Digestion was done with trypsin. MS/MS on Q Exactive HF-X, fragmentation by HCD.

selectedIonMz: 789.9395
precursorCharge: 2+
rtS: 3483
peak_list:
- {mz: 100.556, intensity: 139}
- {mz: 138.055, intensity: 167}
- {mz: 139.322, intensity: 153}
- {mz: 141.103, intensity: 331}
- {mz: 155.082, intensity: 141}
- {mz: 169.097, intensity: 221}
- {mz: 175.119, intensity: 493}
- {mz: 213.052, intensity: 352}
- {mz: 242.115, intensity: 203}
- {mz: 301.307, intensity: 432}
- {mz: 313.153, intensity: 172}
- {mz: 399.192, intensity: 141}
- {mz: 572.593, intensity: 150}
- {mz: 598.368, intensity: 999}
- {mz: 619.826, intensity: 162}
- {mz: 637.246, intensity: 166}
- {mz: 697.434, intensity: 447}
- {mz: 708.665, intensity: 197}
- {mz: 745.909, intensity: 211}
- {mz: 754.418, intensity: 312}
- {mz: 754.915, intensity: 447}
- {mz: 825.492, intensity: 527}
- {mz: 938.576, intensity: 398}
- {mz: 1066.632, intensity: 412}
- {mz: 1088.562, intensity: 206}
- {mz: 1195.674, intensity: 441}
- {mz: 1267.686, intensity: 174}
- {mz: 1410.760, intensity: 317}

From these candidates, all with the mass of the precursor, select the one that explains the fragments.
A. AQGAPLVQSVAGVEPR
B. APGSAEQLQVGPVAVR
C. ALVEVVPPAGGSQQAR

APGSAEQLQVGPVAVR, choice B. Ion types: b and y; matched: 2 for A, 11 for B and 2 for C.

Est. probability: 99%
Ion assignments: a2 = 141.103, PG internal = 155.082, b2 = 169.097, y1 = 175.119, PGS internal = 242.115, b4 = 313.153, y6 = 598.368, y7 = 697.434, y15-NH3^2 = 745.909, y15^2 = 754.418, y15^2 13C = 754.915, y8 = 825.492, y9 = 938.576, y10 = 1066.632, y11 = 1195.674, y14 = 1410.760